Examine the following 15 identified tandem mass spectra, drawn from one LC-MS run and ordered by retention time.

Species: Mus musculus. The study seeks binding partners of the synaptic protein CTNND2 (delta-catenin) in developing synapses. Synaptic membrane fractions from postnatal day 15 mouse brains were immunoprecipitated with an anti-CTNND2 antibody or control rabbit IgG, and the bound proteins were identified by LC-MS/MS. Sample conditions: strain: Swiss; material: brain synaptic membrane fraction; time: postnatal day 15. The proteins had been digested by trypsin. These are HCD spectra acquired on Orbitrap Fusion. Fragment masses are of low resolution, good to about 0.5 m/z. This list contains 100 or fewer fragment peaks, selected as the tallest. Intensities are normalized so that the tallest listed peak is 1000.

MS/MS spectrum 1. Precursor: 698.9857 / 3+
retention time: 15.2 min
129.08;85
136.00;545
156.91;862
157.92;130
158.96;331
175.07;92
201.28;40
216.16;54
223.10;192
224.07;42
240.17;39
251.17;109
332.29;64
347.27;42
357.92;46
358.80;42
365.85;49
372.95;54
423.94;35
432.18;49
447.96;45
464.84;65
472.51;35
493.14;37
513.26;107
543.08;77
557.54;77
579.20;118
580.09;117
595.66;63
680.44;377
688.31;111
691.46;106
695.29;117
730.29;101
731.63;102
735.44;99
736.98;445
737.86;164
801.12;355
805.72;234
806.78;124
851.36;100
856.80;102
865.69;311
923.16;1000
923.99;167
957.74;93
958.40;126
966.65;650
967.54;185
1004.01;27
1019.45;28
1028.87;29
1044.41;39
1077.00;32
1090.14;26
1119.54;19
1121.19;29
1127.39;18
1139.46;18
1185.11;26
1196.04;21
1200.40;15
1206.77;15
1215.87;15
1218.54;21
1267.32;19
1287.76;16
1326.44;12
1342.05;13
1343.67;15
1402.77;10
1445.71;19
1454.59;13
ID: YSDEQLNSGRQSPSQNER - firm, 99%
Assignments: 923.16 is y16++, 966.65 is y17++, 136.00 is imm(Y), 736.98 is y13++, 680.44 is y12++, 801.12 is y14++, 865.69 is y15++, 223.10 is a2, 251.17 is b2, 731.63 is b13++, 856.80 is y15-H2O++ or y15-NH3++, 730.29 is y6, 957.74 is y17-H2O++ or y17-NH3++, 175.07 is y1

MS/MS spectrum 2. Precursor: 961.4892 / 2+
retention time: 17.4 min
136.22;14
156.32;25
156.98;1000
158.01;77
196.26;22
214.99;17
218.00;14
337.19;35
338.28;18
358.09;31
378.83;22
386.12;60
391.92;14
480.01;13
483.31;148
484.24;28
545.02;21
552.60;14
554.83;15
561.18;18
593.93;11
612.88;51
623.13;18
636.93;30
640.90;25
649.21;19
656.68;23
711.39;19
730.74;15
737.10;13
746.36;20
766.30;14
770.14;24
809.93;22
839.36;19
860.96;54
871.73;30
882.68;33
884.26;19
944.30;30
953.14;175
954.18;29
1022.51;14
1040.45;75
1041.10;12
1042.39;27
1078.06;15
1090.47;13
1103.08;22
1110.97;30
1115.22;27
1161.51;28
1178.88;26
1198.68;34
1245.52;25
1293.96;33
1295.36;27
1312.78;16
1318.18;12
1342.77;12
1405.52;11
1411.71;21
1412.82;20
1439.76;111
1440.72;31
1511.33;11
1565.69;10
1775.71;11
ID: NSRPSSPVNTPSSQPPAAK - firm, 99%
Assignments: 483.31 is y5, 1439.76 is b14, 1040.45 is b10, 386.12 is y4, 860.96 is y17++, 612.88 is b12++, 1440.72 is b14 isotope, 358.09 is b3, 484.24 is y5 isotope, 1411.71 is a14

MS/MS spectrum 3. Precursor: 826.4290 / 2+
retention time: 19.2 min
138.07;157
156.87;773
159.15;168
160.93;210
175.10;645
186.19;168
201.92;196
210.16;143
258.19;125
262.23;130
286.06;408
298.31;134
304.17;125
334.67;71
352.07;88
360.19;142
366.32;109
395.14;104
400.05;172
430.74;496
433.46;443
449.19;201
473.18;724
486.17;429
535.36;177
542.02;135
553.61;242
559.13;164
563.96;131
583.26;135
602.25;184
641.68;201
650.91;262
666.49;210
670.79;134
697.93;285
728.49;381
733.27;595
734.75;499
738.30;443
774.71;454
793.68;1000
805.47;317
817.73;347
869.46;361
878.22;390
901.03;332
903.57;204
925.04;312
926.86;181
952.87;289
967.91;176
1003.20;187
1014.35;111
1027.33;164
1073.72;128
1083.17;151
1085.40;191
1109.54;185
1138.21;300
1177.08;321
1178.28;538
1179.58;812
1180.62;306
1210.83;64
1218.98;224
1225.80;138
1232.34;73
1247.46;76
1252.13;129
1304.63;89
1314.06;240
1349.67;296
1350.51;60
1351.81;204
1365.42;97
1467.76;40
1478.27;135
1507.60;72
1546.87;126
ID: SSPQIRNPPSDAVQR - good, 90%
Assignments: 1179.58 is b11, 473.18 is y4, 175.10 is y1 or b2, 869.46 is y8, 817.73 is prec-H2O++, 1180.62 is b11 isotope, 1349.67 is b13, 400.05 is b4, 1350.51 is b13 isotope

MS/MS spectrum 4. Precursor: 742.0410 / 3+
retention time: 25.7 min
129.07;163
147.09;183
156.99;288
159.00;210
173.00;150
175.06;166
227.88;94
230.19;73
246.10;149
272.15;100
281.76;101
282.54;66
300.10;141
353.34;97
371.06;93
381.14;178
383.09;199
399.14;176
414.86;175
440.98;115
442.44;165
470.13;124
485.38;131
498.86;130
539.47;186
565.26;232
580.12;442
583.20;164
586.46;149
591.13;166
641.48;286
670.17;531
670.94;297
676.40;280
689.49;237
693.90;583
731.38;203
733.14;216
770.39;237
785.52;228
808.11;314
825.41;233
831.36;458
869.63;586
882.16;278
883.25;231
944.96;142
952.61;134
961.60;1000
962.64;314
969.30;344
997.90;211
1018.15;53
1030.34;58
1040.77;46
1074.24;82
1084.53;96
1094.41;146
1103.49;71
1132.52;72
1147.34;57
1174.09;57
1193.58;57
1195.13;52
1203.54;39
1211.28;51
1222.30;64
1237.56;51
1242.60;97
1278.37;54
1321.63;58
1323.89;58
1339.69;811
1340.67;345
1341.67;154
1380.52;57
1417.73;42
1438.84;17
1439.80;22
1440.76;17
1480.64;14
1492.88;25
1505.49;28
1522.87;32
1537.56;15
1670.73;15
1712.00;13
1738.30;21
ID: SSQPSPTTVPASDSPPAKQDVK - firm, 99%
Assignments: 961.60 is y19++, 1339.69 is y13, 869.63 is y17++, 670.17 is y13++, 580.12 is y17+++, 1340.67 is y13 isotope, 969.30 is y9, 156.99 is b2-H2O, 641.48 is y19+++, 770.39 is y15++, 785.52 is y7, 383.09 is b4-NH3, 147.09 is y1, 414.86 is y12+++, 175.06 is b2, 129.07 is y1-H2O, 586.46 is y11++, 246.10 is y2, 952.61 is y19-H2O++ or y9-NH3, 485.38 is y9++, 470.13 is b5-NH3, 1242.60 is y12, 1084.53 is y10, 1321.63 is y13-H2O, 1030.34 is b21-H2O++, 1237.56 is b13-H2O, 1439.80 is b15, 1440.76 is b15 isotope, 1438.84 is y14

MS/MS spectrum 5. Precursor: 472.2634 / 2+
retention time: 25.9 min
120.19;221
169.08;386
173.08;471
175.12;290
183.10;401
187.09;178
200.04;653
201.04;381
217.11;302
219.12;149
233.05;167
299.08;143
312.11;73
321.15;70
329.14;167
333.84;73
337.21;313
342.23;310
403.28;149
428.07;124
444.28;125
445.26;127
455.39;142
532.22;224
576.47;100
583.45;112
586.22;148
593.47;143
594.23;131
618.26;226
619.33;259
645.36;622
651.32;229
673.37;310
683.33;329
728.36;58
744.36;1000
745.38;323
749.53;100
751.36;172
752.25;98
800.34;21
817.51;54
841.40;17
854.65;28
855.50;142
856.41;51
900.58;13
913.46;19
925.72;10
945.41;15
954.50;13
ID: AQVLEVER - firm, 99%
Assignments: 744.36 is y6, 200.04 is b2, 645.36 is y5, 183.10 is b2-NH3, 745.38 is y6 isotope, 175.12 is y1, 532.22 is y4, 751.36 is b7-H2O, 403.28 is y3, 299.08 is b3, 855.50 is y7-NH3, 752.25 is b7-H2O isotope, 856.41 is y7-NH3 isotope, 854.65 is y7-H2O

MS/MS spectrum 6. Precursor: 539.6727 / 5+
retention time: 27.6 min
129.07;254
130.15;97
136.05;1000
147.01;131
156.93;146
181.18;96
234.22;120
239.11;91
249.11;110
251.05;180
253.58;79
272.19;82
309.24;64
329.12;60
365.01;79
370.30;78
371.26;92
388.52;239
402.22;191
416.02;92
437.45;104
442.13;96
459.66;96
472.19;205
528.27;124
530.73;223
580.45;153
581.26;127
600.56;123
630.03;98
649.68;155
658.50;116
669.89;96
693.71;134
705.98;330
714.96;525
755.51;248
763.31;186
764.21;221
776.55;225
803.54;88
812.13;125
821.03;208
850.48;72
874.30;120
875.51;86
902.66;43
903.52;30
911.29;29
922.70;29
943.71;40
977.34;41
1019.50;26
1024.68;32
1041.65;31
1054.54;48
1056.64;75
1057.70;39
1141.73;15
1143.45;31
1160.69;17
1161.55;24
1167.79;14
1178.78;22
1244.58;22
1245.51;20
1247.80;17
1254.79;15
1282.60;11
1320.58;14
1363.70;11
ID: LHHTQNLERDPSVLYQYQTHSK - firm, 99%
Assignments: 136.05 is imm(Y), 714.96 is b12++, 705.98 is b12-H2O++, 129.07 is y1-H2O, 755.51 is b13-H2O++, 821.03 is b14++, 472.19 is y4, 763.31 is y6, 251.05 is b2, 147.01 is y1, 234.22 is y2, 874.30 is y7-NH3, 371.26 is y3, 309.24 is b5++, 1054.54 is y8, 902.66 is b15++, 1244.58 is b10, 1245.51 is b10 isotope

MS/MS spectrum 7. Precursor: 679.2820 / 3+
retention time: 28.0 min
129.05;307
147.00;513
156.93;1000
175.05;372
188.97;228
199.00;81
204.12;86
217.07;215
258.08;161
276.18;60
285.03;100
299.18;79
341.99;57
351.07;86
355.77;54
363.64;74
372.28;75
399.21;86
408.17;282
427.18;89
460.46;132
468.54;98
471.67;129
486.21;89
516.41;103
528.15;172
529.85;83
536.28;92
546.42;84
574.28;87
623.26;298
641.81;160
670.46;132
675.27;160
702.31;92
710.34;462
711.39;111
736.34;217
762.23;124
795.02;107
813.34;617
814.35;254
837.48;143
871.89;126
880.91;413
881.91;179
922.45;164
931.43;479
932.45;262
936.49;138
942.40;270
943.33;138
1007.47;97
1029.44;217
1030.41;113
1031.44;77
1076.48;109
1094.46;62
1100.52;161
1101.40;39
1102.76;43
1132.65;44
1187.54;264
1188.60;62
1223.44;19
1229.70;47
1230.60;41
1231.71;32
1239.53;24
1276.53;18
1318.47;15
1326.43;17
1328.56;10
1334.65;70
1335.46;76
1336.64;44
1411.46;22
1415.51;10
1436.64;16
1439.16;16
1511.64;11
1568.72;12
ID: SSTSSDHFSASECSSQGGFK - firm, 99%
Assignments: 813.34 is y8, 147.00 is y1 or a2, 931.43 is y18++, 710.34 is y7, 880.91 is y17++, 175.05 is b2, 129.05 is y1-H2O, 623.26 is y6, 408.17 is y4, 942.40 is y9, 1187.54 is y12, 814.35 is y8 isotope, 736.34 is y14++, 1029.44 is y10, 922.45 is y18-H2O++, 1100.52 is y11, 258.08 is b3-H2O, 837.48 is y16++, 936.49 is b19-H2O++ or b9, 943.33 is y9 isotope, 471.67 is y9++, 871.89 is b18++ or y17-H2O++, 1030.41 is y10 isotope, 711.39 is y7 isotope, 1007.47 is b10, 536.28 is y5, 702.31 is b7, 351.07 is y3, 529.85 is y15+++, 1334.65 is y13, 1094.46 is b11, 1188.60 is y12 isotope, 355.77 is y7++, 1101.40 is y11 isotope, 1223.44 is b12, 1326.43 is b13

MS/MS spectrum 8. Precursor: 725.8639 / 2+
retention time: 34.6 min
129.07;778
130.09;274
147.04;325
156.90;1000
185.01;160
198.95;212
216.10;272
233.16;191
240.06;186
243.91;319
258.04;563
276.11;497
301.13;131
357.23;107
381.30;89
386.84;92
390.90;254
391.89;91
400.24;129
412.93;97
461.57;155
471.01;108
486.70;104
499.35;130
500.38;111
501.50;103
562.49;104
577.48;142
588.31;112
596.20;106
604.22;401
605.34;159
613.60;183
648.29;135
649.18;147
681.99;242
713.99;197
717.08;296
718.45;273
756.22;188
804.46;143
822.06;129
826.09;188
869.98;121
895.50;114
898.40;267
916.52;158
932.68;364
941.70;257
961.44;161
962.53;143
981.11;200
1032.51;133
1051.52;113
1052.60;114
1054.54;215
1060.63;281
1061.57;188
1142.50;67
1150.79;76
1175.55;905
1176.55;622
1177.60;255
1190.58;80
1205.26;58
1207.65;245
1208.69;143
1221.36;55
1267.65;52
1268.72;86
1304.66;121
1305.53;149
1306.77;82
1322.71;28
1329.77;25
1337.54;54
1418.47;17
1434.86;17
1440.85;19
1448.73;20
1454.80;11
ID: NEGVYRELVDEK - firm, 99%
Assignments: 1175.55 is b10, 129.07 is y1-H2O, 1176.55 is b10 isotope, 258.04 is y2-H2O, 276.11 is y2, 604.22 is y10++, 147.04 is y1, 243.91 is b2, 717.08 is prec-H2O++, 1060.63 is b9, 216.10 is a2, 390.90 is y3, 1207.65 is y10, 1061.57 is b9 isotope, 961.44 is b8, 1208.69 is y10 isotope, 301.13 is b3, 400.24 is b4, 1304.66 is b11, 1051.52 is y8, 391.89 is y3 isotope, 1190.58 is y10-NH3, 1150.79 is y9

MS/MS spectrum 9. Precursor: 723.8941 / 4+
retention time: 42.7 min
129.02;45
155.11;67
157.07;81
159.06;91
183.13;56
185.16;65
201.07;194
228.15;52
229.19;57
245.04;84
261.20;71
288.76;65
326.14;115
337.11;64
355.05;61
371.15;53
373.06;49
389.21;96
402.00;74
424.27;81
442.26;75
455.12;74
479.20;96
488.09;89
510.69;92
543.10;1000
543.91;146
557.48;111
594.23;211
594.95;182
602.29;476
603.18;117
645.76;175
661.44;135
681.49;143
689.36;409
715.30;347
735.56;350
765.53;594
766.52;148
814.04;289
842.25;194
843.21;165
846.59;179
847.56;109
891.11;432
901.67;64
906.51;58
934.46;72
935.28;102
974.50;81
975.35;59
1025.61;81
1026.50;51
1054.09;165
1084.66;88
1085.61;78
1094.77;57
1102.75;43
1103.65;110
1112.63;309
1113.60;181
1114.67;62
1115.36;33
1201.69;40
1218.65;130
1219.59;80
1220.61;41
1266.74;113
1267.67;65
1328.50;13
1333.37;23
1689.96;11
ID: RAPPGPLPPAASPGPPAASPPAAPSSPRAPR - firm, 99%
Assignments: 543.10 is y17+++, 765.53 is y16++, 602.29 is y12++, 891.11 is y19++, 689.36 is b7, 735.56 is y24+++, 1112.63 is b12, 814.04 is y17++, 842.25 is y18++, 1113.60 is b12 isotope, 645.76 is y13++, 1054.09 is y23++, 681.49 is y14++, 661.44 is a7, 326.14 is y3-NH3, 1266.74 is b14, 479.20 is b5, 510.69 is y16+++, 1084.66 is a12, 1025.61 is b11, 157.07 is y1-H2O, 442.26 is b9++, 934.46 is y20++, 1267.67 is b14 isotope, 288.76 is b6++, 228.15 is b2, 1026.50 is b11 isotope, 129.02 is a1, 1102.75 is y24++, 1333.37 is y29++, 1689.96 is b19

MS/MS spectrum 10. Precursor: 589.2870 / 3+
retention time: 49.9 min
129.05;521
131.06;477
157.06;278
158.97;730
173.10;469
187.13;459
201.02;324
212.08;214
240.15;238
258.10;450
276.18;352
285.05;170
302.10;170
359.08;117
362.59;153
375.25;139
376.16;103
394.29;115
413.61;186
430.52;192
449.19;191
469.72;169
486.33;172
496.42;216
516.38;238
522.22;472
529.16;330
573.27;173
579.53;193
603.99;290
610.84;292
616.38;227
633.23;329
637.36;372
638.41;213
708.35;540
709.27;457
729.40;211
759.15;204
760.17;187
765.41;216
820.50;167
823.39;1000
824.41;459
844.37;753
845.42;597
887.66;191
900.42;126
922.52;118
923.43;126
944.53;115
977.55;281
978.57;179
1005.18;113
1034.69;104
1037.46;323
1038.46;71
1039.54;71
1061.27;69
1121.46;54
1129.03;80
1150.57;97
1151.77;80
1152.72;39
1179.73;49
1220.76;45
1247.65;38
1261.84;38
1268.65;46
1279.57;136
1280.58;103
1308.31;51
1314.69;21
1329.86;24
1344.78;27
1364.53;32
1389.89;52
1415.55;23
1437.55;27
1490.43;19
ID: GTAEKELDVDADFVEK - firm, 99%
Assignments: 823.39 is y7, 844.37 is b8, 158.97 is b2, 708.35 is y6, 129.05 is y1-H2O, 131.06 is a2, 522.22 is y4, 824.41 is y7 isotope, 258.10 is y2-H2O, 637.36 is y5, 276.18 is y2, 1037.46 is y9, 616.38 is b6, 212.08 is b3-H2O, 729.40 is b7, 413.61 is b8-H2O++, 375.25 is y3, 1279.57 is y11, 922.52 is y8, 359.08 is b4, 1280.58 is y11 isotope, 1150.57 is y10, 1151.77 is y10 isotope, 1038.46 is y9 isotope

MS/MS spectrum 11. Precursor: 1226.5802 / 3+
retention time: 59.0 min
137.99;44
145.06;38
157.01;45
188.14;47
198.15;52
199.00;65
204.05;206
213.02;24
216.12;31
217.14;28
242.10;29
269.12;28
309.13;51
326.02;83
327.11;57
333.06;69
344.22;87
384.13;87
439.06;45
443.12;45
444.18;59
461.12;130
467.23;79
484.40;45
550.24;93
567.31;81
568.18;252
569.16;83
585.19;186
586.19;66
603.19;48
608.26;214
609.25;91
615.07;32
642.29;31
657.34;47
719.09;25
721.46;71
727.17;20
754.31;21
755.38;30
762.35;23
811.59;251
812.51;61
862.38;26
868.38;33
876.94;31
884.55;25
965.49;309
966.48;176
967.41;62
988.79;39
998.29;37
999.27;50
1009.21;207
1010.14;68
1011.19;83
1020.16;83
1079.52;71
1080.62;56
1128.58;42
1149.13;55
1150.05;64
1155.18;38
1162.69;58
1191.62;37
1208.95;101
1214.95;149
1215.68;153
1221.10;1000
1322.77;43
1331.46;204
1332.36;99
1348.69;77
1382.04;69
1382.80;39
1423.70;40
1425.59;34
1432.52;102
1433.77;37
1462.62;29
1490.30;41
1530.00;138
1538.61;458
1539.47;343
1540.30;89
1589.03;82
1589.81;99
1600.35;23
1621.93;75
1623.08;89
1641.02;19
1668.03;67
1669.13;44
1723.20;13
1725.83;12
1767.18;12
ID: QSQGTTPDTTPARTPTEEGTPTSEQNPFLFQEGK - firm, 99%
Assignments: 1538.61 is y28++, 965.49 is y8, 811.59 is y14++, 608.26 is y5, 204.05 is y2, 1331.46 is y24++, 585.19 is b6-H2O, 966.48 is y8 isotope, 461.12 is y4, 1432.52 is y26++, 609.25 is y5 isotope, 344.22 is b3, 384.13 is b4-NH3, 326.02 is b3-H2O, 1589.03 is y29++, 721.46 is y6, 1079.52 is y9, 333.06 is y3, 199.00 is b2-NH3, 444.18 is y4-NH3, 1080.62 is y9 isotope, 603.19 is b6, 188.14 is a2, 443.12 is y4-H2O, 1425.59 is b14-NH3, 868.38 is y7, 216.12 is b2

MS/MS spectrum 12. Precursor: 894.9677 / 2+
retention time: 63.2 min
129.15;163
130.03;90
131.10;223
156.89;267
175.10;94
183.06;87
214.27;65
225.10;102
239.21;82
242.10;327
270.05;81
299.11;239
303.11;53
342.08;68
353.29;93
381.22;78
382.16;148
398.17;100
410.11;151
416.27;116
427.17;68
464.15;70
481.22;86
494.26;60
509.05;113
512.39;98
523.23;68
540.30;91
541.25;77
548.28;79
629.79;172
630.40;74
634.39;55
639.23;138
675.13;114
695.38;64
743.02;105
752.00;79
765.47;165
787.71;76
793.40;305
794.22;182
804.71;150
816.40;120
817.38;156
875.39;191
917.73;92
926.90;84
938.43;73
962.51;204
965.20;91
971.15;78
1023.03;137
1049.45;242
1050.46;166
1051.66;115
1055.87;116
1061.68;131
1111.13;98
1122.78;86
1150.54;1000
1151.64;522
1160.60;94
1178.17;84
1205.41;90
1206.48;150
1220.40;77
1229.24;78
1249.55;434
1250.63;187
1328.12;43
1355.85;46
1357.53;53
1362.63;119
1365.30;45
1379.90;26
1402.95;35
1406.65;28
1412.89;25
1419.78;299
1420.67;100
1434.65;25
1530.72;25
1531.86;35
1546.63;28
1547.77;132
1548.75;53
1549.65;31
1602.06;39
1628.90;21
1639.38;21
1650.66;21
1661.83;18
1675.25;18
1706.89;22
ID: LQQGLVTSSAEQMLQR - firm, 99%
Assignments: 1150.54 is y10, 1151.64 is y10 isotope, 1249.55 is y11, 242.10 is b2, 1419.78 is y13, 1049.45 is y9, 962.51 is y8, 875.39 is y7, 1250.63 is y11 isotope, 1050.46 is y9 isotope, 765.47 is y14-H2O++, 410.11 is b4-NH3, 639.23 is b6, 1547.77 is y14, 1362.63 is y12, 416.27 is y3, 225.10 is b2-NH3, 398.17 is y3-H2O, 1420.67 is y13 isotope, 175.10 is y1, 540.30 is b5, 342.08 is a3, 427.17 is b4, 523.23 is b5-NH3, 303.11 is y2, 1548.75 is y14 isotope, 1530.72 is y14-NH3

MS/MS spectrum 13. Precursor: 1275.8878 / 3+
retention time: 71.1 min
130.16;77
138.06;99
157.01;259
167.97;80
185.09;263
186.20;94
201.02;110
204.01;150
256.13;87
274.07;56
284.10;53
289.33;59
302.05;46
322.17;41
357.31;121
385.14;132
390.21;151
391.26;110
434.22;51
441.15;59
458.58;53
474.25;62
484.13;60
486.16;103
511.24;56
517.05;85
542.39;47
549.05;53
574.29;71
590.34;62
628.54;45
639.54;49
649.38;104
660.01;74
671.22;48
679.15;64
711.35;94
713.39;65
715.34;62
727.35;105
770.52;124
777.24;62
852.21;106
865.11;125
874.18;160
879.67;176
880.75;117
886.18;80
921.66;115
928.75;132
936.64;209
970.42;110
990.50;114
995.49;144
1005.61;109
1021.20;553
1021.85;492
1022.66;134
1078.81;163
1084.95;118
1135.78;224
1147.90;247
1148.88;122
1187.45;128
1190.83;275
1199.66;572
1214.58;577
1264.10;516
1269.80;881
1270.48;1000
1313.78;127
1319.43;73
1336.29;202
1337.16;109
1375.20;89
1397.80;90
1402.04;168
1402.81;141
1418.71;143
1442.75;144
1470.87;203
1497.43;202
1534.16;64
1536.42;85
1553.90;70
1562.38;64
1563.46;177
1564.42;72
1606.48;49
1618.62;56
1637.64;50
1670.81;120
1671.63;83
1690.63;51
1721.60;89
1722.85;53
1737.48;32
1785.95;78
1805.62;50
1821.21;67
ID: LAAETSQGQHMGTDELDGLLCGETNGKDTESSGCWGK - firm, 99%
Assignments: 1269.80 is prec-H2O+++, 1214.58 is y35+++, 1199.66 is y23++, 1021.20 is y20++, 185.09 is b2, 157.01 is a2, 1147.90 is y33+++, 1135.78 is y22++, 936.64 is y18++, 1470.87 is y28++, 1563.46 is y30++, 1402.04 is y27++, 1078.81 is y21++, 390.21 is y3, 204.01 is y2, 995.49 is a10, 385.14 is b4, 1670.81 is y32++, 921.66 is b18++, 486.16 is b5, 1721.60 is y33++, 256.13 is b3, 1785.95 is y34++, 130.16 is y1-NH3, 1821.21 is y35++, 1637.64 is y16-H2O

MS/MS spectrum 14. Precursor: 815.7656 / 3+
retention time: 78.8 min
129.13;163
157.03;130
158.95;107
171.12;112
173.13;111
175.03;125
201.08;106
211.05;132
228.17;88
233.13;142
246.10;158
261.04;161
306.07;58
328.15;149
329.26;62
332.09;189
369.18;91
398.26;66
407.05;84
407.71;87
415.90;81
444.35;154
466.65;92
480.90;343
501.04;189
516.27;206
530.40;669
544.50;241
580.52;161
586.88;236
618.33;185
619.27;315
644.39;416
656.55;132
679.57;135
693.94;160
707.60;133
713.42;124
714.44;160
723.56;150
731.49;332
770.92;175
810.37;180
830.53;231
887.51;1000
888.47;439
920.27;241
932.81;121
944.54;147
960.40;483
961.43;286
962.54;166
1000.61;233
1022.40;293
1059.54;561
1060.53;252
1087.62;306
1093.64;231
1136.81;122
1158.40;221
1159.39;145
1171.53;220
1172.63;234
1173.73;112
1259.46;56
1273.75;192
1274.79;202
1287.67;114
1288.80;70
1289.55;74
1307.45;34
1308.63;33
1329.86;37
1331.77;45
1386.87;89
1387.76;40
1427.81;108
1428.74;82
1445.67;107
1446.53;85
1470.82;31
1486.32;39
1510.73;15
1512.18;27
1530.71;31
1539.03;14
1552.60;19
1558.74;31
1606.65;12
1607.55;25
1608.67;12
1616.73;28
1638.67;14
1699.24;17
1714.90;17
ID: SMERDPPFVLDASLGVISRVEK - firm, 98%
Assignments: 887.51 is y8, 530.40 is b9++, 1059.54 is b9, 960.40 is b8, 888.47 is y8 isotope, 644.39 is b11++, 480.90 is b8++, 731.49 is y6, 619.27 is b5, 1087.62 is y10, 961.43 is b8 isotope, 1060.53 is b9 isotope, 544.50 is y10++, 586.88 is b10++, 1172.63 is b10, 1000.61 is y9, 830.53 is y7, 1273.75 is y12, 501.04 is y9++, 618.33 is y5, 770.92 is b14-H2O++, 129.13 is y1-H2O, 693.94 is y13++, 714.44 is y6-NH3 or b13-H2O++, 444.35 is y8++, 723.56 is b13++, 713.42 is y6-H2O, 1287.67 is b11, 1173.73 is b10 isotope, 1445.67 is b13, 201.08 is b2-H2O, 1386.87 is y13, 1446.53 is b13 isotope, 415.90 is y7++, 1288.80 is b11 isotope, 1387.76 is y13 isotope, 1558.74 is b14, 1714.90 is b16

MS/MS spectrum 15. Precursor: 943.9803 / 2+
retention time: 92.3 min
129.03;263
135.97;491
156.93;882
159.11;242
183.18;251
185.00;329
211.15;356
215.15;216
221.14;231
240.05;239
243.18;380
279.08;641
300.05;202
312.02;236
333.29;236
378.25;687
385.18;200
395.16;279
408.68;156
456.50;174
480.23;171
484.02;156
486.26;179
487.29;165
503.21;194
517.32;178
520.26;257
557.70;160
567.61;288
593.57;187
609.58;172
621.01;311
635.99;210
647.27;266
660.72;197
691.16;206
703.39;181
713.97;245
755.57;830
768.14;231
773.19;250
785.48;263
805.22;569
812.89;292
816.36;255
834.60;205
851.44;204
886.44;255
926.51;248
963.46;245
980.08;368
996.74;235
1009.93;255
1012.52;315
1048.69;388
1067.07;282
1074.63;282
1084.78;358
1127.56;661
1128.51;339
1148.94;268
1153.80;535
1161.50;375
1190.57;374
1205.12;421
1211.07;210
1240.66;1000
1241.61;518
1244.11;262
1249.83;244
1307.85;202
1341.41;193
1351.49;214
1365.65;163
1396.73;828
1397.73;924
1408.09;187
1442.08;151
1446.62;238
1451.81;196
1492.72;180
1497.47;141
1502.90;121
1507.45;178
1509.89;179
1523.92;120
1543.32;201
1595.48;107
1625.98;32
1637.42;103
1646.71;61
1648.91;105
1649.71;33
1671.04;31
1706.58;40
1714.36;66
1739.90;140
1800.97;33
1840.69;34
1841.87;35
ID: YDVLGVIDSCKEAVTFK - good, 90%
Assignments: 1240.66 is y11, 755.57 is y14++, 1396.73 is y13, 378.25 is b3, 1127.56 is y10, 279.08 is b2, 805.22 is y15++, 1241.61 is y11 isotope, 1128.51 is y10 isotope, 1012.52 is y9, 621.01 is y11++, 395.16 is y3, 647.27 is b6, 129.03 is y1-H2O, 520.26 is a5, 1492.72 is b14, 1509.89 is y14, 1365.65 is a13